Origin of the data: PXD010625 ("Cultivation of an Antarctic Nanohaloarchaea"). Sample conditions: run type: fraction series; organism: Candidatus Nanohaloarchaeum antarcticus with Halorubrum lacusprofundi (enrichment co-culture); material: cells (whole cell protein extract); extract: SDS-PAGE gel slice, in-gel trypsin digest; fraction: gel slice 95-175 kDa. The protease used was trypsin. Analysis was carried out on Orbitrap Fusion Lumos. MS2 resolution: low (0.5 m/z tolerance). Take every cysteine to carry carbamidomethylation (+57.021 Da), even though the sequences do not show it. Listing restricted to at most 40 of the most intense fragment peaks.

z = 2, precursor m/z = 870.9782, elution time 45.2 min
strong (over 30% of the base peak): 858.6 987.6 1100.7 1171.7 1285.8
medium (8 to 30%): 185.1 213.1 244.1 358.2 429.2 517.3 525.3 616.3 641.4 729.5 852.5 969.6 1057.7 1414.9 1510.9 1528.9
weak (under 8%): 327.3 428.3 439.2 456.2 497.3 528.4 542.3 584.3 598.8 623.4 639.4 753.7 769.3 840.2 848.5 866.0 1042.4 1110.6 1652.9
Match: VINENAIEEIVSAIAR (prob. 0.99)
Modified residues: none
Formula: C75H129N21O26
Monoisotopic mass: 1739.9418 Da
Mass error: +0.0 ppm
Share of listed intensity explained: 78%
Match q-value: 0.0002
Measured neutral mass: 1739.942 Da
Order not shown by the fragments: V1-I2, S12-R16
Fragment matches:
185.1 a2
213.1 b2
327.3 b3
428.3 a4
439.2 b4-NH3
456.2 b4
517.3 y5
542.3 a5
616.3 y6
623.4 b6-H2O
641.4 b6
729.5 y7
858.6 y8
969.6 y9-H2O
987.6 y9
1100.7 y10
1171.7 y11
1285.8 y12
1414.9 y13
1510.9 y14-H2O
1528.9 y14